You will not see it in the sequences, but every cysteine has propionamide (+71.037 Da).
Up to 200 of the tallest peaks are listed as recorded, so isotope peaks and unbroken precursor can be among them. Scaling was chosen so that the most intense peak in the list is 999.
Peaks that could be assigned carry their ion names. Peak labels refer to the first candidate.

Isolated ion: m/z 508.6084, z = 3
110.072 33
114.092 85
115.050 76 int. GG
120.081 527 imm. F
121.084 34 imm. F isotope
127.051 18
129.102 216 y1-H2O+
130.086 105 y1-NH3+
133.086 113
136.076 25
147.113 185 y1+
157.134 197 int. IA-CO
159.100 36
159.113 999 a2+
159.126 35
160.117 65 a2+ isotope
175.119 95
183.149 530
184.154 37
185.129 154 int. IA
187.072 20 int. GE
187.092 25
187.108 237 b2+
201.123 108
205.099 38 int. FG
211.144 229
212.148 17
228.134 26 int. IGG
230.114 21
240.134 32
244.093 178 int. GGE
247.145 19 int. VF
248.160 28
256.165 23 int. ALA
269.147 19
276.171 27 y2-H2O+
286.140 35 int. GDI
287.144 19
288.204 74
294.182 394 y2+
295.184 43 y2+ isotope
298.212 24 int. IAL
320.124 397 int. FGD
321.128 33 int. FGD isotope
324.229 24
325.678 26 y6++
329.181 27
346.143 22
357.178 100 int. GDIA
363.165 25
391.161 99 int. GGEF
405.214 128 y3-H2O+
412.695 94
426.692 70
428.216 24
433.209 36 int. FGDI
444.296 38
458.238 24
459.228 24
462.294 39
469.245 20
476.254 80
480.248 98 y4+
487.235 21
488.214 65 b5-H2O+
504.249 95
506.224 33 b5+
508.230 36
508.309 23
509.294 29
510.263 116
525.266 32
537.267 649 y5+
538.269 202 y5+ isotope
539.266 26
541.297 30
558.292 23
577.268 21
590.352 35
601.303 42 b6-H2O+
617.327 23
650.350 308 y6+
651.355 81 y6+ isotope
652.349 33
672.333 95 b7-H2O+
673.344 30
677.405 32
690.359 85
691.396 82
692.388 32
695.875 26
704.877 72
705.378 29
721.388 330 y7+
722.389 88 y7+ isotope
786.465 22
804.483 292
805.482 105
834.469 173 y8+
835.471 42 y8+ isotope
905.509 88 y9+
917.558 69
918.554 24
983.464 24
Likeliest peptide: SVFGDIALAIGGEFK
Estimated probability: 99%
PTMs: none
Monoisotopic mass: 1522.8031 Da
Precursor mass error: +0.1 ppm
Cleavages seen: 10 of 14
Specificity: one end was not made by the enzyme
Order not shown by the fragments: S1-V2, F3-D5, G12-E13

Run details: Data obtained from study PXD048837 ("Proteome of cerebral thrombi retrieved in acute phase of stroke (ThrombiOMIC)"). This one is from Homo sapiens. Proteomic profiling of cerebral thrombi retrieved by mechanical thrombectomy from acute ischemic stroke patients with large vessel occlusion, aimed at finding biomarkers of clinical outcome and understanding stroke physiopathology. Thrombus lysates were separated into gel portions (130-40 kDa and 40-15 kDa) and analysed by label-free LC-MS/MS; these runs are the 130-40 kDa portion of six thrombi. The sample: material: cerebral thrombus; clinical group: acute ischemic stroke with large vessel occlusion; treatment: mechanical thrombectomy; extract: gel portion 130-40 kDa, in-gel tryptic digest. Peptides were generated by digestion with trypsin. Instrument: Q Exactive; fragmentation: HCD.